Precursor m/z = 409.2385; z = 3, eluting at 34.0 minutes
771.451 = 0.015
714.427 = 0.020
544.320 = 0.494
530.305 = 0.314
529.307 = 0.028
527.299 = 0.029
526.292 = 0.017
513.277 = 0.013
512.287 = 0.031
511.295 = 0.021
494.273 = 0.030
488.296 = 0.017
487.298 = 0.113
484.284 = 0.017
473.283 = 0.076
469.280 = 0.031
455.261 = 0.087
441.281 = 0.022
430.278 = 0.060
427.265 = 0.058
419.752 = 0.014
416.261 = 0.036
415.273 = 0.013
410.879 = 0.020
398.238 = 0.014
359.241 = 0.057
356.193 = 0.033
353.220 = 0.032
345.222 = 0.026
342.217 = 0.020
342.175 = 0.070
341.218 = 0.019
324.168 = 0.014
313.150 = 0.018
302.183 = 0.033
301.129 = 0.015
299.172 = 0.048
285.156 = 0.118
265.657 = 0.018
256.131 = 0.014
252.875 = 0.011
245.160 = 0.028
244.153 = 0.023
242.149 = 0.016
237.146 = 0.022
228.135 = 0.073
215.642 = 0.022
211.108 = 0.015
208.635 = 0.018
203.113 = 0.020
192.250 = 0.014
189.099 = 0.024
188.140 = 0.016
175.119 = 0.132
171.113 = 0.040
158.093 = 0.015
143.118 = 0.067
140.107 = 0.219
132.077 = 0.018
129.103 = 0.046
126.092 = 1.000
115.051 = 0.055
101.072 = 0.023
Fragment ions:
| m/z | ion |
|---|---|
| 175.119 | y1 |
| 455.261 | b4 |
| 473.283 | y4 |
| 228.135 | b2 |
| 427.265 | a4 |
| 469.280 | b8²⁺ |
| 237.146 | y4²⁺ |
| 341.218 | b3 |
| 211.108 | b2-NH3 |
| 158.093 | y1-NH3 |
| 771.451 | y6 |
Best candidate: NLINNK(+56.03)IANR (confidence 40%)
Neutral mass: 1224.694 Da

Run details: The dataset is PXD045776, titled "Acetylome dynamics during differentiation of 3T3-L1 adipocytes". Source organism: Mus musculus. Experimental condition: strain: 3T3-L1; material: differentiating adipocyte cells; extract: acetyl-lysine peptide immunoaffinity enrichment. The digesting enzyme was trypsin. Measurements were performed with Q Exactive HF as the instrument.